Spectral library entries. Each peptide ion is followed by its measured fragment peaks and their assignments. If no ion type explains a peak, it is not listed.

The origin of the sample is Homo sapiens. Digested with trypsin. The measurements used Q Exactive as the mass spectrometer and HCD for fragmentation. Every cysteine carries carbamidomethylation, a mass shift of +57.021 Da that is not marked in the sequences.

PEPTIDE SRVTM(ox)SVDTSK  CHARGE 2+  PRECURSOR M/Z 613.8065
129.102 18 y1-H2O
130.086 9 y1-NH3
147.113 18 y1
216.134 4 y2-H2O
227.113 5 b2-NH3
234.145 17 y2
244.140 1 b2
335.192 21 y3
450.219 6 y4
581.805 100 parent-CH4SO++
591.290 3 b5
604.797 9 parent-H2O++
678.321 3 b6
713.390 4 b7-CH4SO
749.394 3 a7
777.386 5 b7
828.418 24 b8-CH4SO
892.416 23 b8
919.468 2 y9-CH4SO
929.465 5 b9-CH4SO
965.465 1 y9-H2O
975.458 2 b9-H2O
993.467 7 b9
1016.495 7 b10-CH4SO
1052.503 3 a10
1080.496 7 b10
Probability: 0.99